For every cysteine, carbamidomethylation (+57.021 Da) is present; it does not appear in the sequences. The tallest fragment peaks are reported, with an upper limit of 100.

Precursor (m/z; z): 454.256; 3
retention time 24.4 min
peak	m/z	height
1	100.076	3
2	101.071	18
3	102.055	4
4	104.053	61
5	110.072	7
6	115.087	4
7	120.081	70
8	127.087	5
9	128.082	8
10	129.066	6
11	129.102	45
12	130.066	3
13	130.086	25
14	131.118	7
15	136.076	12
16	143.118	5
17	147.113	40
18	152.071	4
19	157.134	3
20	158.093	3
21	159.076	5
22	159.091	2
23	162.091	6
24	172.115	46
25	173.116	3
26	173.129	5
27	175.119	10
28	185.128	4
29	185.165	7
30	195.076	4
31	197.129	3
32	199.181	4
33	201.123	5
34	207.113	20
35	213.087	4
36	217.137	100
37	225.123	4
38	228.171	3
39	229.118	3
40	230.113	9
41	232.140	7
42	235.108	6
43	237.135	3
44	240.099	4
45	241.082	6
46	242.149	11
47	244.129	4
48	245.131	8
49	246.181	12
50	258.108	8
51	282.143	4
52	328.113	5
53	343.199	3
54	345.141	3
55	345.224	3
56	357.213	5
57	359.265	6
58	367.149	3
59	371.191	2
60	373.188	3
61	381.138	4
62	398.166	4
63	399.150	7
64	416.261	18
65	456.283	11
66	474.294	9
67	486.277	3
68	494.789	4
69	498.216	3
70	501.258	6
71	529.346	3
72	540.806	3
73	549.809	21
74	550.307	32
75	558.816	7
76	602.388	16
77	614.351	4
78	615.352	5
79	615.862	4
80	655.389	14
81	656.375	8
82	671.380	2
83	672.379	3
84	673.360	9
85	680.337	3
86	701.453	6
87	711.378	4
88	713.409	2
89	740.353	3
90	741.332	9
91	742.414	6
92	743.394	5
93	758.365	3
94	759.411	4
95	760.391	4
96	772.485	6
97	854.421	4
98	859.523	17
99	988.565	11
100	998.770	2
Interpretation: MIQESAVKDIVK
Probability correct: 99%
Next best: -
Modifications: none; Elemental formula: C59H105N15O19S; Theoretical neutral mass: 1359.7432 Da; Bonds covered: 11 of 11; Taxon: Pseudoramibacter alactolyticus
What each peak is:
imm. Q	101.07
imm. E	102.06
imm. M	104.05
y1-H2O	129.10
y1-NH3	130.09
y1	147.11
int(SA)	159.08
int(DI-CO)	201.12
a2	217.14
y2-H2O	228.17
int(DI)	229.12
int(QE-CO)	230.11
int(QE-H2O)	240.10
int(IQ)	242.15
int(KD)	244.13
b2	245.13
y2	246.18
int(QE)	258.11
int(VKD)	343.20
int(QES)	345.14
int(KDI)	357.21
y3	359.27
int(IQE)	371.19
b3	373.19
y4-H2O	456.28
y4	474.29
y9-NH3++	486.28
y9++	494.79
y10-H2O++	549.81
y10-NH3++	550.31
y10++	558.82
y5	602.39
y11++	615.35
y6	701.45
y7	772.49
y8	859.52
y9	988.57

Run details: The study's record names Anaerostipes caccae and Pseudoramibacter alactolyticus. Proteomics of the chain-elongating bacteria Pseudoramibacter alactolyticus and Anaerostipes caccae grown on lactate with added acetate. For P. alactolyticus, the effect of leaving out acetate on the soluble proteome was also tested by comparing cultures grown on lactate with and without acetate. Sample details: material: cells; time: mid-exponential phase. The protease used was trypsin. Mass spectrometer Q Exactive, fragmentation HCD.